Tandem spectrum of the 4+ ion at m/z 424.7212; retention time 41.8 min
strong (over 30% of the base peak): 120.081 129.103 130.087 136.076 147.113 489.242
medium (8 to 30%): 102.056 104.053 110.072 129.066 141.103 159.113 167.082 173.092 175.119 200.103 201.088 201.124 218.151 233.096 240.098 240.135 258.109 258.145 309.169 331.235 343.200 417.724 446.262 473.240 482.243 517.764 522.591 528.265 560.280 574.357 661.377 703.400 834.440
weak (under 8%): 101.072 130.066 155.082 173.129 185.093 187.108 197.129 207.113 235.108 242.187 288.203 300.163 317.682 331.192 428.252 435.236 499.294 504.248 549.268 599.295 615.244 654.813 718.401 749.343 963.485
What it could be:
#1 LKEQYAEMEKDLAK [99%]
Modified residues: none
Chemical formula: C74H122N18O25S
Calculated mass: 1694.8549 Da
Precursor error: +0.5 ppm
Organism: Homo sapiens
Order taken from the database: E3-Q4
Peak assignments:
101.07	imm Q
102.06	imm E
104.05	imm M
129.10	y1-H2O
130.09	y1-NH3
136.08	imm Y
147.11	y1
173.09	int AE-CO
201.09	int AE
201.12	y2-NH3
207.11	int YA-CO
218.15	y2
235.11	int YA
240.10	int EQ-H2O
240.14	int KE-H2O
242.19	b2
258.11	int EQ
258.15	int KE
331.24	y3
343.20	y6-H2O^2
417.72	y7^2
428.25	y4-H2O
446.26	y4
473.24	y8-H2O^2
482.24	y8^2
517.76	y9^2
528.27	y13^3
549.27	int KEQY
574.36	y5
599.30	y10^2
654.81	y11-NH3^2
703.40	y6
834.44	y7
963.49	y8

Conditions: Biological source: Homo sapiens. The sample was digested using trypsin. Note that fragmentation was by HCD.